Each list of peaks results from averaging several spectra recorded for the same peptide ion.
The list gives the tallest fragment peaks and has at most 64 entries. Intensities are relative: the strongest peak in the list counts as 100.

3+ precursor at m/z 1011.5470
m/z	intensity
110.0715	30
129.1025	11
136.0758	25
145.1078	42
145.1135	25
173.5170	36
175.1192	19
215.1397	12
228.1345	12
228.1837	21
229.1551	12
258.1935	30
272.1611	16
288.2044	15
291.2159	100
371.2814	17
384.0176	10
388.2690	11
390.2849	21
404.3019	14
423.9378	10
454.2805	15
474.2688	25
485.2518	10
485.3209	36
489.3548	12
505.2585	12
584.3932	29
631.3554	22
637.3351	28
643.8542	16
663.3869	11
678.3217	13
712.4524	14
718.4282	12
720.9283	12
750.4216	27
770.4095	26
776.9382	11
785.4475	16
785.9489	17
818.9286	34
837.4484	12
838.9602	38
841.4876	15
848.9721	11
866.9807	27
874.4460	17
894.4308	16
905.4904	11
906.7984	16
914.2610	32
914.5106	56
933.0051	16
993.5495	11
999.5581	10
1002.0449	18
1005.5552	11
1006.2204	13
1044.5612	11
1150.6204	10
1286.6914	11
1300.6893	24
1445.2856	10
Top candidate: [iTRAQ4plex]-LLNVQNINDK[iTRAQ4plex]EYPQELDNDVVK[iTRAQ4plex]
Assignment confidence: 0.99
Theoretical neutral mass: 3031.6191 Da
Explained intensity: 37%
Cleavages seen: 13 of 21
Peak annotations:
y1	291.2159
y2	390.2849
y3	489.3548
y5	718.4282
y10	1300.6893
y13^2	933.0051
b1	258.1935
b2	371.2814
b3	485.3209
b4	584.3932
b5	712.4524
b10^2	720.9283
b11^2	785.4475
b12^2	866.9807
b11-NH3^2	776.9382
p-H2O^3	1005.5552
imm. Y	136.0758
intact tag	145.1078
b11^2 13C	785.9489

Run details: Biological source: Plasmodium falciparum. The experiment used HCD for fragmentation.